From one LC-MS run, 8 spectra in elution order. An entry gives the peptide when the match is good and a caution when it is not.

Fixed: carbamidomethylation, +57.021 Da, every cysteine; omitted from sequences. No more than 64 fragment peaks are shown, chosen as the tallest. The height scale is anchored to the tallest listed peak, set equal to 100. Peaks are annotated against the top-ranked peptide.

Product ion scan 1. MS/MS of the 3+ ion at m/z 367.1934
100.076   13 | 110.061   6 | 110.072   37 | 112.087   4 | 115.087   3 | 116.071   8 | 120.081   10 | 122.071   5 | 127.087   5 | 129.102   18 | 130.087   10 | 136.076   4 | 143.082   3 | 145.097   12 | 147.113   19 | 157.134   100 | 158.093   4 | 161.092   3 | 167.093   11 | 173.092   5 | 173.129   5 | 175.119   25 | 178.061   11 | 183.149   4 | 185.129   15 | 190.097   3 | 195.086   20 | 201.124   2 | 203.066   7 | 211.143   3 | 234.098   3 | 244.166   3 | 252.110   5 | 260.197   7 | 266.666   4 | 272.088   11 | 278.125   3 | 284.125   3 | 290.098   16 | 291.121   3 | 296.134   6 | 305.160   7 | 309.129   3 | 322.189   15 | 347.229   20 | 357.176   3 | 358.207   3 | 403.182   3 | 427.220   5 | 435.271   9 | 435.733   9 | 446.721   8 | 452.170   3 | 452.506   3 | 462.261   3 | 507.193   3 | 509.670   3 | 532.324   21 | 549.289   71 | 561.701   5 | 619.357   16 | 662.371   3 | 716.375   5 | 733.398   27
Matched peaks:
110.072  immonium H
112.087  immonium R-NH3
120.081  immonium F
145.097  a2
158.093  y1-NH3
173.092  b2
175.119  y1
266.666  y4 2+
278.125  internal TGH-H2O
296.134  internal TGH
305.160  y2-NH3
309.129  internal GHN
322.189  y2
427.220  y7-NH3 2+
435.271  y3
435.733  y7 2+
532.324  y4
619.357  y5
716.375  y6-NH3
733.398  y6
Rank 1: ATGHNSPLFR
Confidence in the match: 99%

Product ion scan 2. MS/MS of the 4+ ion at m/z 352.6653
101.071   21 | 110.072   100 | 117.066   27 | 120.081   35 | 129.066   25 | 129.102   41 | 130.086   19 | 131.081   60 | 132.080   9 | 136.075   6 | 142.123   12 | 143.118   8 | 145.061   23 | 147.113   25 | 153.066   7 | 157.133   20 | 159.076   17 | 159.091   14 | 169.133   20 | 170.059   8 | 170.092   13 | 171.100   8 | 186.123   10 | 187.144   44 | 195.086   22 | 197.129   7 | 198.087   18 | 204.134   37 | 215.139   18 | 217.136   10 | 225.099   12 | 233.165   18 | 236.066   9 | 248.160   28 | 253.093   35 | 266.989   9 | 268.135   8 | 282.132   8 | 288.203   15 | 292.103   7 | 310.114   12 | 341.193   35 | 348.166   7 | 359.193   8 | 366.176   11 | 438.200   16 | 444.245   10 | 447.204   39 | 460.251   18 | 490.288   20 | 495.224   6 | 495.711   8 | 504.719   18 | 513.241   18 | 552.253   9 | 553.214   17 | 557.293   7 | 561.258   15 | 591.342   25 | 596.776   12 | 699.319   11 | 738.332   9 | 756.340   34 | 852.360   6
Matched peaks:
101.071  a2
110.072  immonium H
117.066  internal GS-CO
129.066  b2
129.102  y1-H2O
130.086  y1-NH3
131.081  internal SA-CO
145.061  internal GS
147.113  y1
159.076  internal SA
159.091  immonium W
171.100  y3 2+
186.123  y2-H2O
195.086  internal HG
198.087  b3-H2O
204.134  y2
225.099  internal DH-CO
253.093  internal DH
310.114  internal DHG
341.193  y3
348.166  precursor-H2O 4+
366.176  internal LDH
438.200  y8-H2O 2+
447.204  y8 2+
495.711  y9-H2O 2+
504.719  y9 2+
513.241  y5
552.253  y10-H2O 2+
561.258  y10 2+
596.776  y11 2+
699.319  y6
738.332  y7-H2O
756.340  y7
Rank 1: AGSALDHGWGDHGK
Confidence in the match: 99%

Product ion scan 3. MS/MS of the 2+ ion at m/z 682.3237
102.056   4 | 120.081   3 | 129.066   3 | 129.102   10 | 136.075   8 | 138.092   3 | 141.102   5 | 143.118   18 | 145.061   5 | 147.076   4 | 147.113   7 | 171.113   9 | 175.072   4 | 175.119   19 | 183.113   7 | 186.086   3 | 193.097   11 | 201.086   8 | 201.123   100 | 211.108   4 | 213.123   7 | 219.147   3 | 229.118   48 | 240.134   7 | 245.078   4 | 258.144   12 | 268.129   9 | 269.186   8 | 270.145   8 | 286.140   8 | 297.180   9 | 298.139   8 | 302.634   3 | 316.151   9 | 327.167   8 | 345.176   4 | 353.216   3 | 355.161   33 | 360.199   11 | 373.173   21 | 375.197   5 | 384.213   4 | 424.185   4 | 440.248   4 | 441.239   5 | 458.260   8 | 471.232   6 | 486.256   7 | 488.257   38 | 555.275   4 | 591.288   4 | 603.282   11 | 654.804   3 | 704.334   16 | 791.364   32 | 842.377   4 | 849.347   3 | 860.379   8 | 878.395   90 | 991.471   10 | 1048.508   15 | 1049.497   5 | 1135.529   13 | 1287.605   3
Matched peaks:
143.118  internal GL-CO
145.061  internal SG
147.076  internal SS-CO
171.113  internal GL
175.072  internal SS
175.119  y1
186.086  internal QG
201.123  a2
211.108  b2-H2O
229.118  b2
240.134  internal LSG-H2O
258.144  internal LSG
298.139  b3-H2O
316.151  b3
345.176  a4
355.161  b4-H2O
360.199  y3
373.173  b4
458.260  a5
471.232  y4-NH3
486.256  b5
488.257  y4
555.275  b6-H2O
603.282  y5
704.334  y6
791.364  y7
860.379  y8-H2O
878.395  y8
991.471  y9
1048.508  y10
1135.529  y11
Rank 1: DLSGLSSTDQGQR
Confidence in the match: 99%

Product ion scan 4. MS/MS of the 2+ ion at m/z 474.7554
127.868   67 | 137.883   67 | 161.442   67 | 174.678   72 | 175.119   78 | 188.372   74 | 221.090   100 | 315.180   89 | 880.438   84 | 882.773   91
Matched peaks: nothing assigned
Rank 1: not identified

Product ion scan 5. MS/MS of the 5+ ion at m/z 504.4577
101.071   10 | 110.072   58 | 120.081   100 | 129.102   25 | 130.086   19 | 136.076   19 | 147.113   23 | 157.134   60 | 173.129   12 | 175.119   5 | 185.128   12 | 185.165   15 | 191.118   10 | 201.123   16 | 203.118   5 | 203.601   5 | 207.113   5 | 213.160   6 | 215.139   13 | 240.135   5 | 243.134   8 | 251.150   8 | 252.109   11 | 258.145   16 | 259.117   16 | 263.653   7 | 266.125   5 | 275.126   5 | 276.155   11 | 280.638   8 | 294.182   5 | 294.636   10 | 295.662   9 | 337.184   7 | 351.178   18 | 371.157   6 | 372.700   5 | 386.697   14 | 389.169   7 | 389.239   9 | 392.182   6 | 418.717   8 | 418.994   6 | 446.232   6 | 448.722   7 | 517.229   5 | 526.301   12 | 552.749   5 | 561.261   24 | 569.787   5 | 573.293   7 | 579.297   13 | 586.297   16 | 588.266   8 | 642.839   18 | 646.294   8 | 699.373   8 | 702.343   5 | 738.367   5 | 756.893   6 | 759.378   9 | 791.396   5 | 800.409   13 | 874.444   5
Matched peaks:
101.071  immonium Q
110.072  immonium H
120.081  immonium F
129.102  y1-H2O
130.086  y1-NH3
136.076  immonium Y
147.113  y1
157.134  a2
185.128  b2
215.139  internal LE-CO
243.134  internal LE
251.150  internal HL
252.109  internal NH
258.145  y2-H2O
263.653  y4 2+
266.125  internal HQ
275.126  internal HH
276.155  y2
351.178  b6 2+
386.697  b7 2+
389.169  internal NHH
389.239  y3
517.229  internal NHHQ
526.301  y4
552.749  b10-NH3 2+
561.261  b10 2+
573.293  b5
586.297  y9 2+
642.839  y10 2+
756.893  y12 2+
791.396  b20 3+
800.409  y13 2+
Rank 1: ALNHHQAFSDIINRYPDHLEK
Confidence in the match: 99%

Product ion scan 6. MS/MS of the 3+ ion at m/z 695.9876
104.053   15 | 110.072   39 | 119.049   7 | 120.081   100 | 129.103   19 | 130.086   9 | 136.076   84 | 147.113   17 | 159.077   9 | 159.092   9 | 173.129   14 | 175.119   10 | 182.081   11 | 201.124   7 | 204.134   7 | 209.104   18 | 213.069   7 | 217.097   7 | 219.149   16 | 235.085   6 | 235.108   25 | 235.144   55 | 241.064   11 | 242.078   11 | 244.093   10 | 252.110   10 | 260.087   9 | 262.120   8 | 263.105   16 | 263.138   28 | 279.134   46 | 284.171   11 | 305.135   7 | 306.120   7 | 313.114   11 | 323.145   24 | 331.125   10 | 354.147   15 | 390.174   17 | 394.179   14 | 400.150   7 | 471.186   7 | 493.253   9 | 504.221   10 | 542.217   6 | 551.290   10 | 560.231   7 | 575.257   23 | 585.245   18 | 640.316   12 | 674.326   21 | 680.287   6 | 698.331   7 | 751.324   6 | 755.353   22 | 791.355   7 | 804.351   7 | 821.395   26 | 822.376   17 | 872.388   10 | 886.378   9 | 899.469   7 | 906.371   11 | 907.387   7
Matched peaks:
110.072  immonium H
120.081  immonium F
136.076  immonium Y
159.077  internal AS
173.129  internal SL-CO
182.081  y1
201.124  internal SL
209.104  internal HA
235.108  y2-H2O
235.144  a2
242.078  internal SGD-H2O
244.093  internal AGD
252.110  internal NH
260.087  internal SGD
263.138  b2
323.145  internal ANH
331.125  internal ASGD
390.174  y3
504.221  y4
575.257  y5
674.326  y6
680.287  b7
751.324  b8
804.351  b9-H2O
821.395  y7
Rank 1: YVASGDSAAAGDSLFVANHAY
Confidence in the match: 99%

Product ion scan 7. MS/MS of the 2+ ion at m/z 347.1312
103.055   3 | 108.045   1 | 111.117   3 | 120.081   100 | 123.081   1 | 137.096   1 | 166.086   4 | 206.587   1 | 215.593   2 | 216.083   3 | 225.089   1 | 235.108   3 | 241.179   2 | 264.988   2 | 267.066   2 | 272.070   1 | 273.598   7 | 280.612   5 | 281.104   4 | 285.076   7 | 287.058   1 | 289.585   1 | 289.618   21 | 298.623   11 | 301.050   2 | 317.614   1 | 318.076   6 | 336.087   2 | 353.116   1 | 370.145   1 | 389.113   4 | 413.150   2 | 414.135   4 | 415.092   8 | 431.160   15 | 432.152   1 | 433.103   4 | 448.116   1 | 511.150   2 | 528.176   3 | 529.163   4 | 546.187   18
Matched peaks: nothing assigned
Rank 1: unassigned

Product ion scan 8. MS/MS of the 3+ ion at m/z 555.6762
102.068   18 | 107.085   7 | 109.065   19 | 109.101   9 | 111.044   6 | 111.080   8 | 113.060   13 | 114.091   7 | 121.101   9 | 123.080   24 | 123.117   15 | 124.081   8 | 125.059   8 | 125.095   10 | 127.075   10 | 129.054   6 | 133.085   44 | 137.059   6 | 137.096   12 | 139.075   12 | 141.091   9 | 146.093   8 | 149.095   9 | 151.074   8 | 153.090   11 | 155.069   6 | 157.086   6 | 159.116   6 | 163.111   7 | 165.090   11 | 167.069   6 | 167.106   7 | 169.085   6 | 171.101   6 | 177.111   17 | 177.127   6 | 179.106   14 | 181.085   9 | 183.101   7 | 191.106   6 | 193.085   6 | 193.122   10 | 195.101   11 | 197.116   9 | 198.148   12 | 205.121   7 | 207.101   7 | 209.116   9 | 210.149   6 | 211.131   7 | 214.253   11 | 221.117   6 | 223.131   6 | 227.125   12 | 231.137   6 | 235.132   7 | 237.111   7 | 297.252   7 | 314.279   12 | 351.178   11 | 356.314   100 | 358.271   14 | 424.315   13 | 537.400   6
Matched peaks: nothing assigned
Rank 1: no reliable match

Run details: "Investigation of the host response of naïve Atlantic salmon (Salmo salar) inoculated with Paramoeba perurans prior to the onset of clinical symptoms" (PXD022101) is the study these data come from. The sample comes from Salmo salar. Sample details: material: blood serum. The proteins had been digested by trypsin. Instrument: Q Exactive, HCD.